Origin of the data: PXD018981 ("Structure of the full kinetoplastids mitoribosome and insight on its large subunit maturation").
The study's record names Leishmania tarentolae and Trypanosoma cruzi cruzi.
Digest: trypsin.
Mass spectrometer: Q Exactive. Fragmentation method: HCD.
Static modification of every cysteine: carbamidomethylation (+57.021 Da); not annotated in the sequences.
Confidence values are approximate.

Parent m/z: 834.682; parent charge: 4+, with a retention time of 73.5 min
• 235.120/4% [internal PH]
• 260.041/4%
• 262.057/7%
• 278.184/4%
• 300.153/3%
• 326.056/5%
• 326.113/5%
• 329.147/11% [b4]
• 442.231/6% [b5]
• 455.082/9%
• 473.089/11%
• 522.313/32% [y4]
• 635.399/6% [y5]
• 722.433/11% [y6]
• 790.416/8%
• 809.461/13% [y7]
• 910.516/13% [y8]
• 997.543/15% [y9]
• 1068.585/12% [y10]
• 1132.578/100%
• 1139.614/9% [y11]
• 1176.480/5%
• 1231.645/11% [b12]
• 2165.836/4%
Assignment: AAADLPHKDQALPPHPQSHNAAASTSSLPHLR, probability 90%
Mods: none
Calculated monoisotopic mass: 3334.6919 Da
Bond coverage: 11 of 31
Source protein: tRNA/rRNA methyltransferase SpoU type domain-containing protein (LtaPh_2418100, A0A640KIY7)
Protein positions: 70-101
Species: Leishmania tarentolae
Order not shown by the fragments: A1-D4, P6-L12, P13-A21, P29-R32